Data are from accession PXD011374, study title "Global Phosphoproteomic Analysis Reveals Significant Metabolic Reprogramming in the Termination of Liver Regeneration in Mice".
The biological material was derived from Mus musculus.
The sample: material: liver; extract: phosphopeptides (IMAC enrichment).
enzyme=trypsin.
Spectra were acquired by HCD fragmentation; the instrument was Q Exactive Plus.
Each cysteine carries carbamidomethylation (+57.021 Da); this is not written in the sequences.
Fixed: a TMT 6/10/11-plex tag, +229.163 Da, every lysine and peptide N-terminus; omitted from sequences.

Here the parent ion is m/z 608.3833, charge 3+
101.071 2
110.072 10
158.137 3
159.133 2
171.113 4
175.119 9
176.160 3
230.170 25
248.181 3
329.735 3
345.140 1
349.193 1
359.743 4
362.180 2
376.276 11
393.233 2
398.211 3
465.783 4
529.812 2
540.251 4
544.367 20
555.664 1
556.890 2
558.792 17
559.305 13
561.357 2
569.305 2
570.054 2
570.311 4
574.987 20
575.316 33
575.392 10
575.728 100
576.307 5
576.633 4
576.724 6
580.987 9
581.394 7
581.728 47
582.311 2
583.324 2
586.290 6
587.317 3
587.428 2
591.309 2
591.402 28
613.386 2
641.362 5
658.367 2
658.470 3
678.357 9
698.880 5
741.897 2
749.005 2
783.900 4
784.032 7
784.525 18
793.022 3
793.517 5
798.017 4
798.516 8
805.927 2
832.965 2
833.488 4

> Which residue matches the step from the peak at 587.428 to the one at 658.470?
The spacing of 71.042 matches alanine (A), whose residue mass is 71.037.

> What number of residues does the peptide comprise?
Its length is 8 residues.

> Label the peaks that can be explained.
y1+ = 376.276; y3+ = 544.367; b1+ = 587.428; b2+ = 658.470; b2++ = 329.735; b4++ = 556.890; y4-H3PO4+ = 613.386; b5-H3PO4++ = 591.402; precursor-H3PO4+++ = 575.728; tag ion = 230.170

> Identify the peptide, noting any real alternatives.
KAPKS[+79.9663]PAK
Certainty: confident, 98%

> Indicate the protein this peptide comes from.
Histone H1.4 (H1-4, P43274), residues 183 to 190.